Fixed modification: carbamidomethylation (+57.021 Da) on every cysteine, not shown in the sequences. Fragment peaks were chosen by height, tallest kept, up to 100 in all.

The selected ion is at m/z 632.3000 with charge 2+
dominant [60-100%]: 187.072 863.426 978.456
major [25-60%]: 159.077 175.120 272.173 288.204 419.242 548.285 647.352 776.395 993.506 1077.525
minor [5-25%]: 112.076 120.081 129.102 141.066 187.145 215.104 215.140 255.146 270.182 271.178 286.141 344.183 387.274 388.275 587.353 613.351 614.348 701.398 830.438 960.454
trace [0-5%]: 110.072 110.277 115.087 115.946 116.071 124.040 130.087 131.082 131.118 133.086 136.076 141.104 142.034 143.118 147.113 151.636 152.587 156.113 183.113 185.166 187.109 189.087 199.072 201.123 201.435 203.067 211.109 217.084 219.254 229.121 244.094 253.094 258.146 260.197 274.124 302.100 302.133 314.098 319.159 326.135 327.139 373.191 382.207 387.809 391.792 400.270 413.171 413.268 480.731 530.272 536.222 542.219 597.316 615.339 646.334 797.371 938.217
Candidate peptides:
* GEVDSEVEFPR (99%)
PTMs: none
Elemental formula: C54H82N14O21
Precursor error: +6.0 ppm
From protein: Mitogen-activated protein kinase kinase kinase 13 (MAP3K13, O43283)
Position in protein: 821-831
Taxon: Homo sapiens
Peak labels: immonium F 120.081, a2 159.077, y1 175.120, b2 187.072, internal VD-CO 187.109, internal SE-CO 189.087, internal SE-H2O 199.072, internal EV-CO 201.123, internal DS 203.067, internal EV-H2O 211.109, internal VD 215.104, internal SE 217.084, internal EV 229.121, y2-NH3 255.146, a3 258.146, y2 272.173, b3 286.141, y3 419.242, y8-H2O(2+) 480.731, y4-H2O 530.272, y4 548.285, y5 647.352, y6 776.395, y7 863.426, y8-H2O 960.454, y8 978.456, y9 1077.525

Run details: organism=Homo sapiens. Spectra were acquired by HCD fragmentation.